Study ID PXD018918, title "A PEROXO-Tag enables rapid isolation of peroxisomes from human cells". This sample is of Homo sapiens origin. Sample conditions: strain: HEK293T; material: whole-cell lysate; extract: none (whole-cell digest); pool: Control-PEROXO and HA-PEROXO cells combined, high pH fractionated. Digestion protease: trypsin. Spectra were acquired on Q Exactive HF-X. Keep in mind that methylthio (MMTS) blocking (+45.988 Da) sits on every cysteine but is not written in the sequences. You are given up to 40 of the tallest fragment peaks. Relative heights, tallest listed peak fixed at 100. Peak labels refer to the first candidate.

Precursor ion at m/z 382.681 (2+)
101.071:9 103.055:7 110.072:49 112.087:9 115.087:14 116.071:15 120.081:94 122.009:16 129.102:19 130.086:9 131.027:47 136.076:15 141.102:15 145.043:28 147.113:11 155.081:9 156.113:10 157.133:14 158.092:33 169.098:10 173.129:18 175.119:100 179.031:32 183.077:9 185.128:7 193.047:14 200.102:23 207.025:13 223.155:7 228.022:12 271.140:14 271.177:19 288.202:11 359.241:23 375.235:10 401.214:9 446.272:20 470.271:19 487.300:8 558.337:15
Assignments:
imm Q: 101.071
imm R-NH3: 112.087
y1-NH3: 158.092
y1: 175.119
a2: 179.031
b2: 207.025
internal AQA: 271.140
y2-NH3: 271.177
y2: 288.202
y3: 359.241
y4-NH3: 470.271
y4: 487.300
y5: 558.337
Peptide call: GCAQALR - very strong, 98%
Formula: C29H53N11O9S2; Calculated monoisotopic mass: 763.3469 Da; Matched intensity: 37%; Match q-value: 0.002; Protein: Adenosylhomocysteinase (AHCY, P23526); Position in protein: 227-233; Precursor neutral mass: 763.347 Da; Residues the ladder does not order: G1-C2